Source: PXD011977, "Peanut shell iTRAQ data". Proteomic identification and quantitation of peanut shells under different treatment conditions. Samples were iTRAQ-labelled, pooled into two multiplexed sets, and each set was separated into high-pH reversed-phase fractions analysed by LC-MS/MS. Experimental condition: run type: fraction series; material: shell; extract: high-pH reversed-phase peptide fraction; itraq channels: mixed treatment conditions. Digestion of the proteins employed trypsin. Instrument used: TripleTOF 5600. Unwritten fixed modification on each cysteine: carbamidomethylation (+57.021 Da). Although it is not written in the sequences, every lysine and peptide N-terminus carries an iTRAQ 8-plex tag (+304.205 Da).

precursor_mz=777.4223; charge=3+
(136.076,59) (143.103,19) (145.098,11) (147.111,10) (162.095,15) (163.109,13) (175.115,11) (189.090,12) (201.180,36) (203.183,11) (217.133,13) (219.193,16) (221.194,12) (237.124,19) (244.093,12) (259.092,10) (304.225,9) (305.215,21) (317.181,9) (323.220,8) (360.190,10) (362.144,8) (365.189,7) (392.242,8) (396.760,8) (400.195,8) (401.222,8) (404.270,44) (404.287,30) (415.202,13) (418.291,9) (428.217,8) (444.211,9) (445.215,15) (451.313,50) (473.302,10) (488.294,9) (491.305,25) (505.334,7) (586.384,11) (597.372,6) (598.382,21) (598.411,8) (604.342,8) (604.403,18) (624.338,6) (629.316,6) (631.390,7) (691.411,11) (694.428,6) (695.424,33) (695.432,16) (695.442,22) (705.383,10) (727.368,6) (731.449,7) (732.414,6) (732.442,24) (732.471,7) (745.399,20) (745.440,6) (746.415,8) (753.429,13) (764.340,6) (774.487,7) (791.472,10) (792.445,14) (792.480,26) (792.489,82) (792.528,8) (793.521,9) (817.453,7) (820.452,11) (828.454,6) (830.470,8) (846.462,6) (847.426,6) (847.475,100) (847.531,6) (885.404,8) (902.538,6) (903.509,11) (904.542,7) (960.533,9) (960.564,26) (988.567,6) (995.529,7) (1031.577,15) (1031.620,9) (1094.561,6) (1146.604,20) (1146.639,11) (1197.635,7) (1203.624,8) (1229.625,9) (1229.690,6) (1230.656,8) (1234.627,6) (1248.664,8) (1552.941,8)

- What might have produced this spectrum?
  VSLQDLADTYQPPFK
ID confidence: near certain, 99%

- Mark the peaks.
  847.48 → b5
792.49 → y4
136.08 → Imm-Y
451.31 → y1
404.29 → b1
960.56 → b6
491.31 → b2
732.44 → b4
695.44 → y3
598.38 → y2
604.40 → b3
1146.64 → b8
903.51 → y5-NH3
586.38 → b3-H2O
473.30 → b2-H2O
1031.62 → b7
830.47 → b5-NH3
1230.66 → b9-NH3
1229.69 → b9-H2O

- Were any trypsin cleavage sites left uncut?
  None.

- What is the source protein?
  Fibronectin type III-like domain-containing protein (Ahy_A07g033557, A0A445C9U1), residues 239 to 253; number of other genes with the same peptide: 1.